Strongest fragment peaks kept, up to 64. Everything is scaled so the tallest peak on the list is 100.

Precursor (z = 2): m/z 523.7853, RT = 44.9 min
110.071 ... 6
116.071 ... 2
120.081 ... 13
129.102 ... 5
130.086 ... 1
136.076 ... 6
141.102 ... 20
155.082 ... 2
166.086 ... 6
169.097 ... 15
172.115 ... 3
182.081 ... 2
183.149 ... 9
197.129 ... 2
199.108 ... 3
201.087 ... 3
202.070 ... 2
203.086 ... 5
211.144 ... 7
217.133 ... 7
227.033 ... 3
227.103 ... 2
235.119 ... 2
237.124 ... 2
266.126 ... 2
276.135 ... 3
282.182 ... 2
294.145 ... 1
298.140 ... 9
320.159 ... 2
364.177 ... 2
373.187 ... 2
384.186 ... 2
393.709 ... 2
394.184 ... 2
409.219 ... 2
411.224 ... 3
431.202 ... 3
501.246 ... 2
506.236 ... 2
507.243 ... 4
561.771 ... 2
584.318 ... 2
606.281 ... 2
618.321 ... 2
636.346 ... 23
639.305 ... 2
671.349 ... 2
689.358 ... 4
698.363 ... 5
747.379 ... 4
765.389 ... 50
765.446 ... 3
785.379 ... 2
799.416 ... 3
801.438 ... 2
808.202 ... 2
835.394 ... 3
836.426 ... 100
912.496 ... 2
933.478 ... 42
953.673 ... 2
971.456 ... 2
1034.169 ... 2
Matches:
1. LPAEINRSF: 99%
PTMs: none
Precursor mass error: +0.4 ppm
Bond coverage: 6 of 8
Protein: Dermatan-sulfate epimerase (DSE, Q9UL01)
Protein positions: 406-414
Species: Homo sapiens
Measured neutral mass: 1045.556 Da
Stretches of unproven order: I5-N6, R7-S8
Peak identities: y7 at 836.426; y6 at 765.389; y8 at 933.478; y5 at 636.346; internal-PA-28 at 141.102; internal-PA at 169.097; immonium F at 120.081; internal-PAE at 298.140; a2 at 183.149; b2 at 211.144; y1 at 166.086; y6-18 at 747.379; b4 at 411.224; internal-AE at 201.087; y4-17 at 506.236; y3 at 409.219; b3 at 282.182

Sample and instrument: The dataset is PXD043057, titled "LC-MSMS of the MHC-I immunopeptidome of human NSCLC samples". Source organism: Homo sapiens. Sample details: material: lung tumor tissue; clinical group: non-small cell lung carcinoma; extract: MHC class I immunoprecipitation (W6/32), eluted peptides. Note that the peptides were measured with no protease digestion. Acquisition was done on orbitrap.